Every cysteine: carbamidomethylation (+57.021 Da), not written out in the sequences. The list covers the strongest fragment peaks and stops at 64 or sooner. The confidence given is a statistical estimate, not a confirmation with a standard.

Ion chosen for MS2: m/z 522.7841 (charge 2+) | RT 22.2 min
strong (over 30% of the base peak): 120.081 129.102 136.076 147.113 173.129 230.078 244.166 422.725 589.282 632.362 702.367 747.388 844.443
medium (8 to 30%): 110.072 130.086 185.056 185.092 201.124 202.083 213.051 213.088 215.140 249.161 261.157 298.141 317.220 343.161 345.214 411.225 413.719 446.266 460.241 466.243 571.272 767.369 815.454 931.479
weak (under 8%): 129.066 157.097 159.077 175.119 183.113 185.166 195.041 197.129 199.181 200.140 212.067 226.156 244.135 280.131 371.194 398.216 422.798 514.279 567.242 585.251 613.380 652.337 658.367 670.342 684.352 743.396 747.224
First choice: ISPDSVEGIK, very strong, 99%
Mods: none
Calculated monoisotopic mass: 1043.5499 Da
Matched intensity: 47%
Bond coverage: 7 of 9
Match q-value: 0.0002
Labelled peaks:
147.11,y1
317.22,y3
446.27,y4
632.36,y6
747.39,y7
844.44,y8
422.73,y8(2+)
931.48,y9
466.24,y9(2+)
201.12,b2
129.10,y1-H2O
130.09,y1-NH3
413.72,y8-H2O(2+)
183.11,b2-H2O
173.13,a2
157.10,internal SP-CO
185.09,internal SP
213.09,internal PD
585.25,internal PDSVEG
Likely also present: DNLIEDTPK, 2+, precursor 522.77. Ions: b2 230.08, y2 244.17, b3 343.16, y3 345.21, y4 460.24, y5 589.28, y6 702.37, y7 815.45

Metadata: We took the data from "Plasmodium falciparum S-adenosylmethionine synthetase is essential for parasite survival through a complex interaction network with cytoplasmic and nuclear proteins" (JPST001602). The digestion used trypsin. Fragmentation technique: HCD.